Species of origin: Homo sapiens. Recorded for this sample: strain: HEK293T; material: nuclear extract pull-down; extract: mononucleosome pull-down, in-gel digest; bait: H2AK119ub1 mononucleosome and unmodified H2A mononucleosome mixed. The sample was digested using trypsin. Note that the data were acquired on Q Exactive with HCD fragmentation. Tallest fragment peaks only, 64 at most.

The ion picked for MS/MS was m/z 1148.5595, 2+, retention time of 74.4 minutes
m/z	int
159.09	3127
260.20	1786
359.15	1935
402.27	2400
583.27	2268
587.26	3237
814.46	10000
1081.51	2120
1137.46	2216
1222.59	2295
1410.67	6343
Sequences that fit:
* VTDAAELWSTC(cam)FTPDSLAALK, probability 0.90
Precursor error: -2.1 ppm; Share of listed intensity explained: 82%; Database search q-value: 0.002; Protein match: Protein PAXX (PAXX, Q9BUH6); Cleavage: one end was not made by the enzyme
Peak labels: 159.09 (imm. W), 260.20 (y2), 359.15 (internal-TDAA), 402.27 (y4), 587.26 (b6), 814.46 (y8), 1222.59 (y11), 1410.67 (y13)